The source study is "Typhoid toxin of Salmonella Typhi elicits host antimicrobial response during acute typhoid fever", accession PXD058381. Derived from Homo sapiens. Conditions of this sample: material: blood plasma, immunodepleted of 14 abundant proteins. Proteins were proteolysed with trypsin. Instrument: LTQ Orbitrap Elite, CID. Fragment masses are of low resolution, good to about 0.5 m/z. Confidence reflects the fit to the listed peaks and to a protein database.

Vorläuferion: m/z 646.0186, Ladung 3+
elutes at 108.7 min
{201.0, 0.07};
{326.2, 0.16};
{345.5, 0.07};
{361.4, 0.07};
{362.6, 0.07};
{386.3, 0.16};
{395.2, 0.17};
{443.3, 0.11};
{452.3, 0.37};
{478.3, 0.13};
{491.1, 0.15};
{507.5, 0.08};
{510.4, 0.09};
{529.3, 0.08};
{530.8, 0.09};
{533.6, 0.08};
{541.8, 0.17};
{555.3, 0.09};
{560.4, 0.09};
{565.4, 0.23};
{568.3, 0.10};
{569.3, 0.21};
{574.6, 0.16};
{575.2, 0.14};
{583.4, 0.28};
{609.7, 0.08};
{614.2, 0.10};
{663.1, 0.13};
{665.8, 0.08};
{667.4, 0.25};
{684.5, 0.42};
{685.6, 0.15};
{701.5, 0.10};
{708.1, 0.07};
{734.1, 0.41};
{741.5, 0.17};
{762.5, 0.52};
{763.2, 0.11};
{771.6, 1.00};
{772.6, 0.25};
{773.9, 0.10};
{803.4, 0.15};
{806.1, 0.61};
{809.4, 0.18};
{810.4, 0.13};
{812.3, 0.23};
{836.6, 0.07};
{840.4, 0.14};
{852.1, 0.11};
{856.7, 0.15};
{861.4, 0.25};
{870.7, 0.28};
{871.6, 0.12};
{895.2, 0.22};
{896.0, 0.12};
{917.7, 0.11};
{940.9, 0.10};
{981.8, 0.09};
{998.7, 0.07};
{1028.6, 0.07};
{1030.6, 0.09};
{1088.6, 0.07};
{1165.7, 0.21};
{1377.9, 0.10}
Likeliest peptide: [Gln->pyro-Glu]-QLTSGPNQEQVSPLTLLK - 0.99
PTMs: cyclisation to pyroglutamate on the N-terminus
Mass error: +1.4 ppm
Cleavages seen: 9 of 17
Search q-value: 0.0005
Protein match: Alpha-2-antiplasmin (SERPINF2, P08697)
Precursor neutral mass: 1935.034 Da
Order not shown by the fragments: Q1-L2, P6-Q8, P13-K18
Matched peaks:
y6	684.5
y7	771.6
y7 2+	386.3
y8	870.7
y9	998.7
y13 2+	734.1
y14 2+	762.5
y15 2+	806.1
y16 2+	856.7
b3	326.2
b8	809.4
b11	1165.7
b11 2+	583.4
b4-H2O	395.2
b5-H2O	452.3
b11-H2O 2+	574.6
y7 isotope	772.6
y8 isotope	871.6